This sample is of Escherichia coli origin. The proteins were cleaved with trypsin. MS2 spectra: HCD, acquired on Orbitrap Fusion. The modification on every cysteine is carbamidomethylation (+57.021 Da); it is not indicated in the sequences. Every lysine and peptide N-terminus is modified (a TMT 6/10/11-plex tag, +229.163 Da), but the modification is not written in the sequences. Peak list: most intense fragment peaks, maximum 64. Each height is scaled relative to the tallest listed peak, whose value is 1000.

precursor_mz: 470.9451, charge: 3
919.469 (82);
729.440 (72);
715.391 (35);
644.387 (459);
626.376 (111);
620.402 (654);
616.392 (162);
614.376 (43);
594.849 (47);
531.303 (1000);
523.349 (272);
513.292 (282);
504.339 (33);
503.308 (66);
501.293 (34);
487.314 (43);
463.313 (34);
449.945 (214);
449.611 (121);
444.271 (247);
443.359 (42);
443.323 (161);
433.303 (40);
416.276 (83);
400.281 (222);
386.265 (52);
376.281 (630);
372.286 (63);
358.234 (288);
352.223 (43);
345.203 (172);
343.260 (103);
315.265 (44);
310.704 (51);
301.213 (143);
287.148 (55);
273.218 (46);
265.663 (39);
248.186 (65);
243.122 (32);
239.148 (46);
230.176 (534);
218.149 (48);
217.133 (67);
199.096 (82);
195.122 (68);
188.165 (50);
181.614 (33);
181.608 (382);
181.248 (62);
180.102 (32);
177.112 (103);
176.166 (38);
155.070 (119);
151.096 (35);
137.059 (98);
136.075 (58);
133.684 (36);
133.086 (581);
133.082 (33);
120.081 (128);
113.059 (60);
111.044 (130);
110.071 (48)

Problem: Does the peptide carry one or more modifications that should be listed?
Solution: Yes. Present: oxidation on M5.

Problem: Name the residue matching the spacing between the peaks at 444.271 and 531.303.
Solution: Between the peaks lies a gap of 87.032, matching serine (S), for which the residue mass is 87.032.

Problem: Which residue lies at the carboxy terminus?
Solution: Lysine, written K.

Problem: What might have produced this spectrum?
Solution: {"DVSIM[Oxidation]PFK": 0.99}

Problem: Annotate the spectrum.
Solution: [(120.081, "immonium F"), (310.704, "y(3)++"), (345.203, "b(1)"), (376.281, "y(1)"), (416.276, "a(2)"), (444.271, "b(2)"), (449.611, "parent-CH4SO+++"), (503.308, "a(3)"), (513.292, "b(3)-H2O"), (523.349, "y(2)"), (531.303, "b(3)"), (616.392, "a(4)"), (620.402, "y(3)"), (626.376, "b(4)-H2O"), (644.387, "b(4)")]

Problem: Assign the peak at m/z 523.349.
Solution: At m/z 523.349: y(2), corresponding to the last 2 residues (FK), charge 1+.

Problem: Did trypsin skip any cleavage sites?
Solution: No.

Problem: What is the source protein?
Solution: Chaperone protein DnaK (dnaK, P0A6Z0), residues 85 to 92.